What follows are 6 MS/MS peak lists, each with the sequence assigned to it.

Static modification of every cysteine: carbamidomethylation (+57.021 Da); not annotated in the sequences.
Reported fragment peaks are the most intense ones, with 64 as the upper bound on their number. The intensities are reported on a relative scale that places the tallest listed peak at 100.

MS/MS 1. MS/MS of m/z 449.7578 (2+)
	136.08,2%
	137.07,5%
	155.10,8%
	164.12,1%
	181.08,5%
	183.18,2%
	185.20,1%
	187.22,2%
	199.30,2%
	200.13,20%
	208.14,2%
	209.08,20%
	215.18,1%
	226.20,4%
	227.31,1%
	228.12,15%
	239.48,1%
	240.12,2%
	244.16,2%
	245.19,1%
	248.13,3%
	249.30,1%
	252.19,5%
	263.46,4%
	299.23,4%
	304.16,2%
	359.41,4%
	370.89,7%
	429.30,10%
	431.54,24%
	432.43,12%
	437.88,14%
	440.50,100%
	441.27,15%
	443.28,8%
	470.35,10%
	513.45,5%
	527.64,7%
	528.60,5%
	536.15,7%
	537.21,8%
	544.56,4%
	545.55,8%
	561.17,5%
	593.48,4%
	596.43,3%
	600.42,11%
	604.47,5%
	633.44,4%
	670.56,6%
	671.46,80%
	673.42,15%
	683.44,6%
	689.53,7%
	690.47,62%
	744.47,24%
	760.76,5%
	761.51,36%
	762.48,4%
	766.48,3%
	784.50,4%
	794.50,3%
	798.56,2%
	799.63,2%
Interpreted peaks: 155.10 [y1 +K(+8.01)] | 513.45 [y5] | 600.42 [y6 +S] | 671.46 [y7 +A] | 784.50 [y8 +I] | 228.12 [b2 +NI] | 299.23 [b3 +A] | 443.28 [b5 +SG] | 744.47 [b8 +SIT] | 766.48 [y8-H2O] | 200.13 [a2] | 440.50 [parent-H2O²⁺]
Best candidate: NIASGSITK(+8.01)
Conf.: near certain, 98%
Modified residues: a heavy SILAC label on K9; Bond coverage: 6 of 8; Protein: Phosphoribosylaminoimidazole-succinocarboxamide synthase (purC, A6QFS5); Observed mass: 897.501 Da

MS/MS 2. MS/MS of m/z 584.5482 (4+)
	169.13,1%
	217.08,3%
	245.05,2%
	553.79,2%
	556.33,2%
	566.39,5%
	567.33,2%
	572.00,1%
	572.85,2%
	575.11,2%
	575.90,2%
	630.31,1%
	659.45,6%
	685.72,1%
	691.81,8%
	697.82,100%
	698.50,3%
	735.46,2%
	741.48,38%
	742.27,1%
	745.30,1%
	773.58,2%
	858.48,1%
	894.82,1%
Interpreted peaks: 773.58 [y12²⁺] | 697.82 [y17³⁺] | 741.48 [y18³⁺ +M] | 691.81 [y17-H2O³⁺] | 217.08 [a2]
Best candidate: LMDSTELHDK(+8.01)LWNNAQYLK(+8.01)
Conf.: very likely, 90%
Modified residues: a heavy SILAC label on K10 and a heavy SILAC label on K19; Bond coverage: 3 of 18; Protein: Putative pyridoxal phosphate-dependent acyltransferase (NWMN_0512, A0A0H3KB50); Observed mass: 2334.164 Da

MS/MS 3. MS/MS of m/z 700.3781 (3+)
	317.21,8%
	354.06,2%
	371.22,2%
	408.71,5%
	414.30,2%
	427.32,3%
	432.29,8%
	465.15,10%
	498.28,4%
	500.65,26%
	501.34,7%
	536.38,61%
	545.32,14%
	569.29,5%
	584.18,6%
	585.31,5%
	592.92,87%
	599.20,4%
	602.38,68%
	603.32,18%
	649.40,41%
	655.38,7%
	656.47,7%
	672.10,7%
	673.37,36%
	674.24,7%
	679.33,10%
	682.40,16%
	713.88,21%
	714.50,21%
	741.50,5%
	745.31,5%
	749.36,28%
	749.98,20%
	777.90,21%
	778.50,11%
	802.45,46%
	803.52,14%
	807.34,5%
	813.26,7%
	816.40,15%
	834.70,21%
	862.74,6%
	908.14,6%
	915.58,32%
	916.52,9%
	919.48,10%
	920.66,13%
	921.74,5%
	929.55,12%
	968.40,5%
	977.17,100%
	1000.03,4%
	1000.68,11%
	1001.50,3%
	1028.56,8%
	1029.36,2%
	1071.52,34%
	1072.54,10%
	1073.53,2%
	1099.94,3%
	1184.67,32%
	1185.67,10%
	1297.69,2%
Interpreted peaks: 317.21 [y3 +GIK] | 432.29 [y4 +D] | 545.32 [y5 +L] | 602.38 [y6 +G] | 673.37 [y7 +A] | 802.45 [y8 +E] | 915.58 [y9 +L] | 1028.56 [y10 +I] | 354.06 [b4] | 745.31 [b7 +PYM] | 816.40 [b8 +A] | 929.55 [b9 +L] | 500.65 [b10²⁺ +A] | 1071.52 [b11 +A] | 536.38 [b11²⁺] | 1184.67 [b12 +I] | 592.92 [b12²⁺] | 1297.69 [b13 +L] | 649.40 [b13²⁺] | 713.88 [b14²⁺ +E] | 749.36 [b15²⁺ +A] | 777.90 [b16²⁺ +G] | 834.70 [b17²⁺ +L] | 920.66 [b19²⁺ +DG] | 977.17 [b20²⁺ +I] | 414.30 [y4-H2O] | 655.38 [y7-H2O] | 656.47 [y7-NH3] | 603.32 [y6 iso1] | 674.24 [y7 iso1] | 803.52 [y8 iso1] | 916.52 [y9 iso1] | 1029.36 [y10 iso1] | 1072.54 [b11 iso1] | 1185.67 [b12 iso1]
Best candidate: PAANPYMALAAILEAGLDGIK
Conf.: near certain, 99%
Modified residues: none; Bond coverage: 15 of 20; Observed mass: 2098.112 Da; Peptide ends: one end was not made by the enzyme

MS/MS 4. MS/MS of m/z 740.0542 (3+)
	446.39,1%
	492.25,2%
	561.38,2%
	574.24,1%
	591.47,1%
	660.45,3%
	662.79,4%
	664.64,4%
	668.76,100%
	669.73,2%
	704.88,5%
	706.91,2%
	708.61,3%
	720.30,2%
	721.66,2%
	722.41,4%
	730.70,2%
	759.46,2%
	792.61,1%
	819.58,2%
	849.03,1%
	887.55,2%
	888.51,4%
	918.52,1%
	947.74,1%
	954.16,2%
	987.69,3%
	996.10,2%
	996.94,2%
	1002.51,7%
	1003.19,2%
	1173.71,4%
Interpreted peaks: 954.16 [y18²⁺] | 1002.51 [y19²⁺ +P] | 668.76 [y19³⁺] | 1173.71 [b12-H2O]
Best candidate: VDPPILTASAPEGTSELFHTK(+8.01)
Conf.: very likely, 90%
Modified residues: a heavy SILAC label on K21; Bond coverage: 2 of 20; Protein: Asparagine--tRNA ligase (asnS, A6QH05); Observed mass: 2217.141 Da

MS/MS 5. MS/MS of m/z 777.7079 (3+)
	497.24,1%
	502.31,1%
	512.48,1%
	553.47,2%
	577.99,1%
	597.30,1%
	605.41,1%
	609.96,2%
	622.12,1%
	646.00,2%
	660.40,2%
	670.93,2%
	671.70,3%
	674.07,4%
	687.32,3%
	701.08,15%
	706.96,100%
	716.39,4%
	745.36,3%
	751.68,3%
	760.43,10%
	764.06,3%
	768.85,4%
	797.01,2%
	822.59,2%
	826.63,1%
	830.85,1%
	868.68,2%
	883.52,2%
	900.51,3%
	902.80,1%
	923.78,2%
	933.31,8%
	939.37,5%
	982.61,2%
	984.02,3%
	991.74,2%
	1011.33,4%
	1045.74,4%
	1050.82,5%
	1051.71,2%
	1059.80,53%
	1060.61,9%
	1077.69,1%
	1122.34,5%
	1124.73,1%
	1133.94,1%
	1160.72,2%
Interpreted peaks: 900.51 [y8] | 868.68 [y15²⁺] | 982.61 [y17²⁺ +VE] | 1059.80 [y19²⁺ +PG] | 706.96 [y19³⁺] | 716.39 [b13²⁺] | 1045.74 [b19²⁺] | 701.08 [y19-H2O³⁺ or y19-NH3³⁺]
Best candidate: VNPGVEAHTHEFIQTGQEDSK(+8.01)
Conf.: near certain, 99%
Modified residues: a heavy SILAC label on K21; Bond coverage: 5 of 20; Protein: Diaminopimelate decarboxylase (lysA, A0A0H3KCP4); Observed mass: 2330.102 Da

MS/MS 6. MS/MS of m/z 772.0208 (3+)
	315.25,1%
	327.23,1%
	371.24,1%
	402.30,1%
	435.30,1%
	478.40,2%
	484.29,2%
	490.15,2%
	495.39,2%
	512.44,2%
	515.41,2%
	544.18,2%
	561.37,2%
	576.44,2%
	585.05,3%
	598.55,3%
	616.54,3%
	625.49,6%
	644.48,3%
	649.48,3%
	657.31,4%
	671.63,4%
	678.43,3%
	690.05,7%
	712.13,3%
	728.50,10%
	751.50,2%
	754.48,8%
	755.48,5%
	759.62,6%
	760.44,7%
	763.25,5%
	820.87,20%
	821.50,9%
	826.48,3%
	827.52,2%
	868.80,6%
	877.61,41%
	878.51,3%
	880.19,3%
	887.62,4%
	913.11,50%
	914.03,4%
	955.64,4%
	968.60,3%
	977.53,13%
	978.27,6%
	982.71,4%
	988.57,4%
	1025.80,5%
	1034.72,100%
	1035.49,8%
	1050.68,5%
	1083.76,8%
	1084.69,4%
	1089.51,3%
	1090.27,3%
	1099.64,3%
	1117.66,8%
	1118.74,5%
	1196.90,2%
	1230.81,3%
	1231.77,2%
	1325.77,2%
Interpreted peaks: 585.05 [y10²⁺] | 649.48 [y11²⁺ +E] | 763.25 [y13²⁺ +NN] | 820.87 [y14²⁺ +D] | 877.61 [y15²⁺ +L] | 913.11 [y16²⁺ +A] | 977.53 [y17²⁺ +E] | 1034.72 [y18²⁺ +N] | 1083.76 [y19²⁺ +V] | 754.48 [y13-H2O²⁺] | 544.18 [b5-NH3] | 657.31 [b6-NH3]
Best candidate: FVNEALDNNEQSVEDYKN(+0.98)GK
Conf.: very likely, 85%
Not ruled out: FVNEALDNNEQ(+0.98)SVEDYKNGK - long shot, 5%
Localization is not certain.
Modified residues: deamidation on N18; Bond coverage: 9 of 19; Protein: Aspartyl/glutamyl-tRNA(Asn/Gln) amidotransferase subunit B (gatB, A6QIC7); Observed mass: 2313.041 Da

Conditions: Organism: Staphylococcus aureus subsp. aureus str. Newman. Cleavage enzyme: trypsin. MS2 resolution: low (0.5 m/z tolerance).